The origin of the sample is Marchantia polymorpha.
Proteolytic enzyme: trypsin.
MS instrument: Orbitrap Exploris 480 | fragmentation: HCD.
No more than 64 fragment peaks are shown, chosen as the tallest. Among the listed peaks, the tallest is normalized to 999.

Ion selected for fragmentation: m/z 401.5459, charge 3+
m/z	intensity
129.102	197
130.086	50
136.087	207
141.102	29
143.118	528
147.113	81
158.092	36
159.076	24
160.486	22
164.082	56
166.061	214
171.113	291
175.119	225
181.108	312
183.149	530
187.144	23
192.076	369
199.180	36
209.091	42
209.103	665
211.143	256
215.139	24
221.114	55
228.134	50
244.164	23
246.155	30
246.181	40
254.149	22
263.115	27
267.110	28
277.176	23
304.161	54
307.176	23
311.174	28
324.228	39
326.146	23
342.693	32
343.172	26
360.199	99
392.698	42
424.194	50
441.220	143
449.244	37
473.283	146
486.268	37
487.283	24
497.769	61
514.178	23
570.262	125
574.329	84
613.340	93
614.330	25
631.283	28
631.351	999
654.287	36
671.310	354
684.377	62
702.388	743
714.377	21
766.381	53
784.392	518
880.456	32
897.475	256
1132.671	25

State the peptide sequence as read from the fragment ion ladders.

Charge 3+ and m/z 401.5459 put the neutral mass of the precursor at 1201.616 Da.

y ladder, read from the C-terminal end, beginning with water plus a proton (19.018):
y1 175.119: +156.101 = R
y2 304.161: +129.042 = E
y3 441.220: +137.059 = H
y4 570.262: +129.042 = E
y5 671.310: +101.048 = T
y6 784.392: +113.082 = L/I
y7 897.475: +113.083 = L/I
Delta (MH+ - last y): 305.15 = a stretch of undetermined residues

From these steps alone: [305.15 Da]LLTEHER. Any L could be I.

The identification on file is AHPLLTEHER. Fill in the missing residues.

- AHP: calculated 305.149, observed 305.15
The peptide's calculated mass is 1201.620 Da.

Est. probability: 0.99
Identified fragments: 158.092 (y1-NH3), 175.119 (y1), 181.108 (a2), 209.103 (b2), 221.114 (y3++), 304.161 (y2), 324.228 (int PLL), 392.698 (y6++), 424.194 (y3-NH3), 441.220 (y3), 449.244 (y7++), 497.769 (y8++), 570.262 (y4), 654.287 (y5-NH3), 671.310 (y5), 766.381 (y6-H2O), 784.392 (y6), 880.456 (y7-NH3), 897.475 (y7)
Likely also present: VAGTLNAR, 2+, precursor 401.23. Ions: 171.113 (b2), 228.134 (b3), 246.155 (y2), 360.199 (y3), 473.283 (y4), 574.329 (y5), 631.351 (y6), 702.388 (y7)